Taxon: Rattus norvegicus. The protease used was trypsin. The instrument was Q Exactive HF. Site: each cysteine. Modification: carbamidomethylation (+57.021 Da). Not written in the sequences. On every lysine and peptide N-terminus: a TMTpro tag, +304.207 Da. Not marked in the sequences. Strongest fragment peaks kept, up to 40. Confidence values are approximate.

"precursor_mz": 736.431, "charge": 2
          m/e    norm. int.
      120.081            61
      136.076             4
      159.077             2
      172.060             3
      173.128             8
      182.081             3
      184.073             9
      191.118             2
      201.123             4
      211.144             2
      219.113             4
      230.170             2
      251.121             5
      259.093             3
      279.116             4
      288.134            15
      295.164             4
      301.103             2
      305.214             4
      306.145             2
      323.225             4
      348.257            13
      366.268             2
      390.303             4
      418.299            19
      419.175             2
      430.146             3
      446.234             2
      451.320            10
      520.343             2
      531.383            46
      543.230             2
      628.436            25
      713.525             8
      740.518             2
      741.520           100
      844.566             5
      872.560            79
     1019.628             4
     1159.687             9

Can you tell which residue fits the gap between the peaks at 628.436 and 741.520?
The distance between the peaks is 113.084, which fits the residue mass of leucine or isoleucine (L/I), 113.084.

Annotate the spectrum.
imm(F) 120.081; imm(Y) 136.076; int. AS 159.077; int. SL-CO 173.128; y1 182.081; int. FA-CO 191.118; int. SL 201.123; int. LP 211.144; int. FA 219.113; int. MF-CO 251.121; int. MF 279.116; int. FAS-H2O 288.134; y2 295.164; whole tag 305.214; int. FAS 306.145; a1 390.303; b1 418.299; b2 531.383; b3 628.436; a4 713.525; b4 741.520; a5 844.566; b5 872.560; b6 1019.628; b8-H2O 1159.687

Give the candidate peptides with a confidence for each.
  ILPIMFASLY, probability 0.99

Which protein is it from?
Serine/threonine-protein phosphatase 2A 56 kDa regulatory subunit (Ppp2r5a, D3ZDI7), residues 391 to 400.

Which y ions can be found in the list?
y1 and y2.

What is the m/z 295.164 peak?
The ion at m/z 295.164 is y2, corresponding to the last 2 residues (LY), charge 1+.